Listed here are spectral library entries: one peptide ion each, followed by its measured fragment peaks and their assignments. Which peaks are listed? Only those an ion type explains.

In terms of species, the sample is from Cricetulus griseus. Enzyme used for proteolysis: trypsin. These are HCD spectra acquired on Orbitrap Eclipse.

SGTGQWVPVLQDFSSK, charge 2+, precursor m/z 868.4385
[246.11,3] [b3] / [372.17,3] [internal-GQW] / [413.18,7] [b5-H2O] / [431.19,7] [b5] / [468.24,4] [y4] /
[553.30,3] [internal-PVLQD] / [583.27,6] [y5] / [589.27,4] [a6] / [599.26,9] [b6-H2O] / [617.27,9] [b6] /
[688.34,6] [a7] / [698.33,12] [b7-H2O] / [711.33,5] [y6] / [716.34,14] [b7] / [824.41,8] [y7] /
[1002.53,3] [y9-H2O] / [1020.54,100] [y9] / [1119.61,21] [y10]
Estimated confidence: 99%

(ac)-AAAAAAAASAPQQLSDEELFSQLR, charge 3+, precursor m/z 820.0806
[175.12,17] [y1] / [185.09,28] [b2] / [214.12,7] [internal-AAA] / [226.12,19] [internal-PQ] / [228.13,8] [a3] /
[256.13,70] [b3] / [285.16,6] [internal-AAAA] / [288.20,13] [y2] / [327.17,100] [b4] / [354.18,34] [internal-PQQ] /
[398.20,100] [b5] / [416.26,13] [y3] / [425.21,9] [internal-APQQ] / [467.26,11] [internal-PQQL] / [469.24,91] [b6] /
[503.29,40] [y4] / [540.28,70] [b7] / [611.32,30] [b8] / [650.36,45] [y5] / [669.32,7] [internal-PQQLSD] /
[680.34,7] [b9-H2O] / [698.35,5] [b9] / [751.37,8] [b10-H2O] / [763.45,25] [y6] / [836.43,8] [y14-H2O 2+] /
[836.92,17] [y14-NH3 2+] / [845.43,82] [y14 2+] / [880.94,19] [y15 2+] / [892.49,19] [y7] / [1021.53,19] [y8] /
[1136.56,26] [y9] / [1223.59,71] [y10] / [1336.67,31] [y11] / [1447.71,6] [y12-NH3] / [1464.73,19] [y12] /
[1689.84,27] [y14]
Estimated confidence: 99%